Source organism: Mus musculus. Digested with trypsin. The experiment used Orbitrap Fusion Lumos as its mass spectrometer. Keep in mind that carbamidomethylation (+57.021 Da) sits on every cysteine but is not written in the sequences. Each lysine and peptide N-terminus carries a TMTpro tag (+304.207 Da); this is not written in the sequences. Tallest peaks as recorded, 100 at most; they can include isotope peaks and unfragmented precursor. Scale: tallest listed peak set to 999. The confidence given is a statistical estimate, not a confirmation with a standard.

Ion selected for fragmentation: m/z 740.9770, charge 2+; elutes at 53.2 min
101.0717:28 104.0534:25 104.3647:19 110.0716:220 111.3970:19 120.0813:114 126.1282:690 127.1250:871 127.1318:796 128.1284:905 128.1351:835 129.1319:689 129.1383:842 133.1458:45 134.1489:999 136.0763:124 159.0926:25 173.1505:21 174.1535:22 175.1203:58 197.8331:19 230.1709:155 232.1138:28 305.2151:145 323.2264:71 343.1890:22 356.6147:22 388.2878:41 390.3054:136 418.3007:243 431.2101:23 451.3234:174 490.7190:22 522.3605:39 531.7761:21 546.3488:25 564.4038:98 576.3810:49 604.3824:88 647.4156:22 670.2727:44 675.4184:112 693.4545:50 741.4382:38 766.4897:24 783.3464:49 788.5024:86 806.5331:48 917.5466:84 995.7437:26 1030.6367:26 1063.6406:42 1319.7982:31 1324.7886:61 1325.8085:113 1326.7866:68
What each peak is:
451.3234: y1
564.4038: y2
693.4545: y3
806.5331: y4
1063.6406: y6
418.3007: b1
604.3824: b2
675.4184: b3
788.5024: b4
917.5466: b5
1030.6367: b6
390.3054: a1
576.3810: a2
647.4156: a3
159.0926: imm(W)
305.2151: tag ion
126.1282: tag reporter
127.1250: tag reporter
127.1318: tag reporter
128.1284: tag reporter
128.1351: tag reporter
129.1319: tag reporter
129.1383: tag reporter
133.1458: tag reporter
134.1489: tag reporter
Putative IDs:
- IWALELK (70%)
- LWAIEIK (25%)
The sequence fits with Ile and with Leu.
Neutral mass: 1479.939 Da